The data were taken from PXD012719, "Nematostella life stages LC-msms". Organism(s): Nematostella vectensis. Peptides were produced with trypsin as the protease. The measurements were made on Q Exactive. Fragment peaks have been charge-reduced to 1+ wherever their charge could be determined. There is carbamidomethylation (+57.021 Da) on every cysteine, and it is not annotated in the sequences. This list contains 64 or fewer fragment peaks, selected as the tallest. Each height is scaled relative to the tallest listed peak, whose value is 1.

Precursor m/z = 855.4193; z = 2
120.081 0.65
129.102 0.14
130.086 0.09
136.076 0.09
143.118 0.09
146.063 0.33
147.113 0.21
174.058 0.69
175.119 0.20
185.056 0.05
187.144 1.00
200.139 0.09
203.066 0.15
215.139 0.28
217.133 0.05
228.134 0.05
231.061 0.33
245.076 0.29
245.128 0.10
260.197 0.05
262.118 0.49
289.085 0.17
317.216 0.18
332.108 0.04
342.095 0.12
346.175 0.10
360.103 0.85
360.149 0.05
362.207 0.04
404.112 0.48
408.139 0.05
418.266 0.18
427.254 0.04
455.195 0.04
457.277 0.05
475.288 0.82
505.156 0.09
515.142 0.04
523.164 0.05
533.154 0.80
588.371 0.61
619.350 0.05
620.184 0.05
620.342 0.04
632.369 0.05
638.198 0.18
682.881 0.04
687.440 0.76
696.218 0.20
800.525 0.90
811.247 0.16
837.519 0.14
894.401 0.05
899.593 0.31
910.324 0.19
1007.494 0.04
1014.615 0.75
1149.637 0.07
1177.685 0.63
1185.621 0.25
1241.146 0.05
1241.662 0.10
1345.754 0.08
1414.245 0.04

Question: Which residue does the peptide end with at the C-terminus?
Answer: The residue is lysine (K).

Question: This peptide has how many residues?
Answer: Its length is 15 residues.

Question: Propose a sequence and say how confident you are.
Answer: [Acetyl]-MDDEYDVIVLGTGLK (99%)

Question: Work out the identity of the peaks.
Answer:
y8+	800.525
internal DDE	360.103
y5+	475.288
b4+	533.154
y7+	687.440
y10+	1014.615
b1+	174.058
y11+	1177.685
y6+	588.371
b3+	404.112
internal DD	231.061
a1+	146.063
y9+	899.593
internal DE	245.076
y1+	147.113
b5+	696.218
y4+	418.266
y3+	317.216
b2+	289.085
b6+	811.247
internal DD-CO	203.066
y1-H2O+	129.102
internal DDE-H2O	342.095
a4+	505.156
y1-NH3+	130.086
imm. Y	136.076
internal DEY	408.139
y5-H2O+	457.277
y2+	260.197
internal DDEY	523.164
b4-H2O+	515.142
internal DVIV	427.254

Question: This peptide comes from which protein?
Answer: Rab GDP dissociation inhibitor (NEMVEDRAFT_v1g163393, A7RW44), residues 1 to 15.